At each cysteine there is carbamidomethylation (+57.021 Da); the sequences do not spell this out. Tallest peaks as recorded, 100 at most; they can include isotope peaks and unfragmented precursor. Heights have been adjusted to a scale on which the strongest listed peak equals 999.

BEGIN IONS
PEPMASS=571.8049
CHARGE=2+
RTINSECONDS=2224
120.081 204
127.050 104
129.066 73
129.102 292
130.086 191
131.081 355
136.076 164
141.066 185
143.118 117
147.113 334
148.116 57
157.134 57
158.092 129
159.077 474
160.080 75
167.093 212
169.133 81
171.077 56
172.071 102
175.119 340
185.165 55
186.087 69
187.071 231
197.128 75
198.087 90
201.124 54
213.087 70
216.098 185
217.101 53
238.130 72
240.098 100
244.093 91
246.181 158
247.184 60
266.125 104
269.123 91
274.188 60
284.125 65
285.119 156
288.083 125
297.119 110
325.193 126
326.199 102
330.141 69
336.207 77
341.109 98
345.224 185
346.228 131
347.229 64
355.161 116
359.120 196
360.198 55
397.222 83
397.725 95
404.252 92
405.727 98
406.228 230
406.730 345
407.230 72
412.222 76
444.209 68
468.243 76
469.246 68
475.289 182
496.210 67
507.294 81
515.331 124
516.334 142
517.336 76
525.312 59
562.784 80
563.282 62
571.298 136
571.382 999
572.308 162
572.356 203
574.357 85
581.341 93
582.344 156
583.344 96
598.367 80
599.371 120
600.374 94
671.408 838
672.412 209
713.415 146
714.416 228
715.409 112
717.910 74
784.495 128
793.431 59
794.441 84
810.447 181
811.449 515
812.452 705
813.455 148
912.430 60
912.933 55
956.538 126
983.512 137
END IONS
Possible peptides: {"ADGDLPVAGSIK": "99%"}
Intensity explained: 28%
Backbone bonds with an ion: 8 of 11
Precursor neutral mass: 1141.595 Da
Residues whose order the peaks leave open: A1-D2, G9-I11
Ions assigned: y1-H2O at 129.102; y1-NH3 at 130.086; y1 at 147.113; y1 13C at 148.116; a2 at 159.077; a2 13C at 160.080; b2 at 187.071; a3 at 216.098; a3 13C at 217.101; b3 at 244.093; int DGD at 288.083; y7^2+ at 336.207; b4-H2O at 341.109; b4 at 359.120; y4 at 404.252; int PVAGS at 412.222; y5 at 475.289; y6 at 574.357; y7 at 671.408; y7 13C at 672.412; y8 at 784.495; y10 at 956.538

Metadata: The sample was digested using trypsin. Instrument: Q Exactive Plus, HCD.